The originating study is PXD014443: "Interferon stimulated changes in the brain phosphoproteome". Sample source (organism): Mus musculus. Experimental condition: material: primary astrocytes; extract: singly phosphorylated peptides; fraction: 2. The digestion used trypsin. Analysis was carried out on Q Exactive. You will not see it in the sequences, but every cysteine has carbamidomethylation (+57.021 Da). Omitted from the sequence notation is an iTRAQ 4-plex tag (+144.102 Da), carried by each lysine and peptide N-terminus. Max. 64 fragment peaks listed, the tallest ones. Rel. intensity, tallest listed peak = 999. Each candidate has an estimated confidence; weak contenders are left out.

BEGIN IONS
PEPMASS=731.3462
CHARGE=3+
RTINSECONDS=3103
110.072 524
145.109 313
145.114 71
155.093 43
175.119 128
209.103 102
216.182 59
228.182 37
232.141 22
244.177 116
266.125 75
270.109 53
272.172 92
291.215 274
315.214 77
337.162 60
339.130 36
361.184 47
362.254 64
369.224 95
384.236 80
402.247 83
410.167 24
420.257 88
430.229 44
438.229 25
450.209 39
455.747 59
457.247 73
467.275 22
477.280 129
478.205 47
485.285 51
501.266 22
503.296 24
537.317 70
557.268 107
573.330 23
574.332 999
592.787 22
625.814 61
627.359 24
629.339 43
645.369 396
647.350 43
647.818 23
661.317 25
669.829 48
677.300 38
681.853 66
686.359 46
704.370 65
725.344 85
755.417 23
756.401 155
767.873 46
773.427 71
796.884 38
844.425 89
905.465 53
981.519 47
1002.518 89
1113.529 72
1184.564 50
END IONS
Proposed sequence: VASTGSGAS(+79.97)PGDAHQAPGEK (almost certain)
PTMs: phosphorylation on S9 | Precursor mass error: +0.8 ppm | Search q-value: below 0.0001 | Protein's organism: Mus musculus | Order taken from the database: G5-S6, A8-S9, P10-D12
Annotation:
| m/z | ion |
|---|---|
| 291.215 | y1 |
| 420.257 | y2 |
| 477.280 | y3 |
| 574.332 | y4 |
| 645.369 | y5 |
| 773.427 | y6 |
| 455.747 | y7(2+) |
| 981.519 | y8 |
| 625.814 | y11(2+) |
| 244.177 | b1 |
| 315.214 | b2 |
| 402.247 | b3 |
| 503.296 | b4 |
| 647.350 | b6 |
| 704.370 | b7 |
| 627.359 | y5-18 |
| 755.417 | y6-18 |
| 756.401 | y6-17 |
| 767.873 | y15-98(2+) |
| 384.236 | b3-18 |
| 485.285 | b4-18 |
| 629.339 | b6-18 |
| 686.359 | b7-18 |
| 844.425 | b9-98 |
| 1113.529 | b12-98 |
| 1184.564 | b13-98 |
| 661.317 | b14-98(2+) |
| 216.182 | a1 |
| 725.344 | precursor-18(3+) |
| 209.103 | internal-AH |
| 266.125 | internal-HQ |
| 270.109 | internal-PGD |
| 337.162 | internal-AHQ |
| 478.205 | internal-PGDAH |
| 110.072 | imm H |
| 145.109 | whole tag |